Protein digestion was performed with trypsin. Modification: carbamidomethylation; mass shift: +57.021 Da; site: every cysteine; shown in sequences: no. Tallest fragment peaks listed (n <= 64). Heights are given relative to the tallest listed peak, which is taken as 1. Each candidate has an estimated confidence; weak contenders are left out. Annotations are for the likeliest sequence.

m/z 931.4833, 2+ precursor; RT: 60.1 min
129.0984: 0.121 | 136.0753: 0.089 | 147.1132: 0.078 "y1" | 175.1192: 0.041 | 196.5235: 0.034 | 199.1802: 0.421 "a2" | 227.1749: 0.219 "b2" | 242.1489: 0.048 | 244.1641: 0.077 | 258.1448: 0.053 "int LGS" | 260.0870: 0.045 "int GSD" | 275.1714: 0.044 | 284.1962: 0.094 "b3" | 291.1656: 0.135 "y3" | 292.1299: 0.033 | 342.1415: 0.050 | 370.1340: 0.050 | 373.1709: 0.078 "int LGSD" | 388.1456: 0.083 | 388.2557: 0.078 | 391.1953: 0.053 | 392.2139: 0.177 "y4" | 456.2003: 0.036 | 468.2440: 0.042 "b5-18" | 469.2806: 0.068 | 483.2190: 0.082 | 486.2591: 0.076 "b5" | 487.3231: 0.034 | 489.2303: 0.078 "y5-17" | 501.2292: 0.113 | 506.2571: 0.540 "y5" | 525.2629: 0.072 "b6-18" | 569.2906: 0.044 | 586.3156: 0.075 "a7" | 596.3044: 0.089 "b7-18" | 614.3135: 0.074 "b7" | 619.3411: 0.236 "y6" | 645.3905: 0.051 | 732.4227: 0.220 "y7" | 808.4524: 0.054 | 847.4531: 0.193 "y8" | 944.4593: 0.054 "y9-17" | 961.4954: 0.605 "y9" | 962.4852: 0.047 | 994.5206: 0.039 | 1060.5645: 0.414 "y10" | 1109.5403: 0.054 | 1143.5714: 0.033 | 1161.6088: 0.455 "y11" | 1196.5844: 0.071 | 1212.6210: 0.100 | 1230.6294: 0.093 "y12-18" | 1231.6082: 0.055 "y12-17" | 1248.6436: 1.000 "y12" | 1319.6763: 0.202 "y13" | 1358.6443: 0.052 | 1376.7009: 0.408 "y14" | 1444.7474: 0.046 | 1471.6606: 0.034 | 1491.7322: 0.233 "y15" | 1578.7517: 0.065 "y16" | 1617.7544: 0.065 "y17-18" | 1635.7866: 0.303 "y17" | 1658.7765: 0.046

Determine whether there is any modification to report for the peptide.
No, there is none to report.

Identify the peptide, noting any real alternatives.
LLGSDGASTVNDLINTGSK
Probability: 99%
Looks chimeric with: VYQM(ox)QSDWYSAVLQK, 2+, precursor 931.44. Ions: y2 (275.1714), y3 (388.2557), b3 (391.1953), y4 (487.3231), y6 (645.3905), y7 (808.4524)